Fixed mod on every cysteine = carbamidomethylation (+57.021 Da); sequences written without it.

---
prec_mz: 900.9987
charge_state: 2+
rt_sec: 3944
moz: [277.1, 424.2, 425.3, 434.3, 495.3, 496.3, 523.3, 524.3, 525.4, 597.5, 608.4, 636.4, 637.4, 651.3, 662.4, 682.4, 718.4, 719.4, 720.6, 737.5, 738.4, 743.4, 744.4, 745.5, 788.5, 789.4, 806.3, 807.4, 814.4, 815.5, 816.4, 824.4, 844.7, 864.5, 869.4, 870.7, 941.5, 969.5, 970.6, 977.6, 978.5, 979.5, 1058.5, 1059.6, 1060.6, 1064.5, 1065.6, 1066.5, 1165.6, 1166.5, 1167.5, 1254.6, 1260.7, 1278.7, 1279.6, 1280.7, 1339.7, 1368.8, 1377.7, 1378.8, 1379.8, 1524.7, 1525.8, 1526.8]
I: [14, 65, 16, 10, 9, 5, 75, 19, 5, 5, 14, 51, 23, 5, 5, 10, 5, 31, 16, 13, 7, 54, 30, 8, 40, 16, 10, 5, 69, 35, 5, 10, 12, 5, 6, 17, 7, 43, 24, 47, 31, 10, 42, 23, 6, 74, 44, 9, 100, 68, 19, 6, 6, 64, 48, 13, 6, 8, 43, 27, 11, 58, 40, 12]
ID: (+26.02)-IHFVLTSYAPVISAEK (likely)
Neutral mass: 1799.983 Da
Peak assignments:
277.1 → b(2)
424.2 → b(3)
425.3 → b(3) iso1
434.3 → y(4)
495.3 → a(4)
523.3 → b(4)
524.3 → b(4) iso1
608.4 → a(5)
636.4 → b(5)
637.4 → b(5) iso1
719.4 → b(6)-H2O
720.6 → b(6)-H2O iso1
737.5 → b(6)
738.4 → b(6) iso1
743.4 → y(7)
744.4 → y(7) iso1
806.3 → b(7)-H2O
814.4 → y(8)
815.5 → y(8) iso1
824.4 → b(7)
969.5 → b(8)-H2O
970.6 → b(8)-H2O iso1
977.6 → y(9)
978.5 → y(9) iso1
1058.5 → b(9)
1059.6 → b(9) iso1
1064.5 → y(10)
1065.6 → y(10) iso1
1165.6 → y(11)
1166.5 → y(11) iso1
1254.6 → b(11)
1260.7 → y(12)-H2O
1278.7 → y(12)
1279.6 → y(12) iso1
1339.7 → a(12)
1377.7 → y(13)
1378.8 → y(13) iso1
1524.7 → y(14)

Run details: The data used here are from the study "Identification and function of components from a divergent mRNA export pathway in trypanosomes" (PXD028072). Sampled organism(s): Trypanosoma cruzi Dm28c. Recorded for this sample: strain: Dm28c; genotype: wild type. Protein digestion was performed with trypsin. Acquired on LTQ Orbitrap XL ETD. The fragment scans are low resolution (about ±0.5 m/z).